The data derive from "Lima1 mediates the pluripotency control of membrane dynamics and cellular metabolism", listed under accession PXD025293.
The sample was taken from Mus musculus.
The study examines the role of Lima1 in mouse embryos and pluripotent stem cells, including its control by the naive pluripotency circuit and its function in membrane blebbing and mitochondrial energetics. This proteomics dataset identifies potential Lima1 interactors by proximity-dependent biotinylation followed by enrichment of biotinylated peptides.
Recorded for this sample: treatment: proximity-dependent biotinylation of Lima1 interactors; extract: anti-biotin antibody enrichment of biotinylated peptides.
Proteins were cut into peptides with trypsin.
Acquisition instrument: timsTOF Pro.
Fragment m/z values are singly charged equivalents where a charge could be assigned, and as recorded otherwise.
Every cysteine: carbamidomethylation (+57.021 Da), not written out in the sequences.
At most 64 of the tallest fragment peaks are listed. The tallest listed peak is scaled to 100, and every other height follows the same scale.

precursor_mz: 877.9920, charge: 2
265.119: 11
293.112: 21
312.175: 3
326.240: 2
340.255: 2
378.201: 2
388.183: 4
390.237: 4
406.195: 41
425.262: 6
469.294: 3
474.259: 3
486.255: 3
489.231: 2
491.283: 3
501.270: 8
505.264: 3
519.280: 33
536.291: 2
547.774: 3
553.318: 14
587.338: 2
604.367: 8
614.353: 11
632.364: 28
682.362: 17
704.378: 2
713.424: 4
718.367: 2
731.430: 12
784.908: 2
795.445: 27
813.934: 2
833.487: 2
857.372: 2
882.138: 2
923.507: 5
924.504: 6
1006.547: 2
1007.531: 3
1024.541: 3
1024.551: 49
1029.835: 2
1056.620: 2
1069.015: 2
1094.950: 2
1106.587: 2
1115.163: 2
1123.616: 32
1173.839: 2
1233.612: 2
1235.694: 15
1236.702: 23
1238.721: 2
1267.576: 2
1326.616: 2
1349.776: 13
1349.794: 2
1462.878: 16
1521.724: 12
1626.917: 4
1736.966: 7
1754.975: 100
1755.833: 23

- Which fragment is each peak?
  m/z 265.119: a2
m/z 293.112: b2
m/z 312.175: y2
m/z 326.240: int ILV
m/z 378.201: a3
m/z 388.183: b3-H2O
m/z 390.237: int YLI
m/z 406.195: b3
m/z 425.262: y3
m/z 491.283: a4
m/z 501.270: b4-H2O
m/z 519.280: b4
m/z 536.291: y4-NH3
m/z 553.318: y4
m/z 604.367: a5
m/z 614.353: b5-H2O
m/z 632.364: b5
m/z 682.362: y5
m/z 713.424: b6-H2O
m/z 731.430: b6
m/z 795.445: y6
m/z 923.507: y7
m/z 1006.547: y8-H2O
m/z 1007.531: y8-NH3
m/z 1024.551: y8
m/z 1106.587: y9-NH3
m/z 1123.616: y9
m/z 1236.702: y10
m/z 1349.794: y11
m/z 1462.878: y12
m/z 1754.975: parent

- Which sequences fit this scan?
  EYLILVTQLEQLHR (confidence 99%)

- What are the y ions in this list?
  y2, y3, y4, y5, y6, y7, y8, y9, y10, y11 and y12.

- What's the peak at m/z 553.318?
  m/z 553.318 represents y4, namely the last 4 residues (QLHR), charge 1+.

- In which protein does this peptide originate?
  Gamma-tubulin complex component 2 (Tubgcp2, Q921G8), residues 302 to 315.

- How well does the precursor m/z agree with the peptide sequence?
  Expected m/z 877.9936; deviation -1.8 ppm.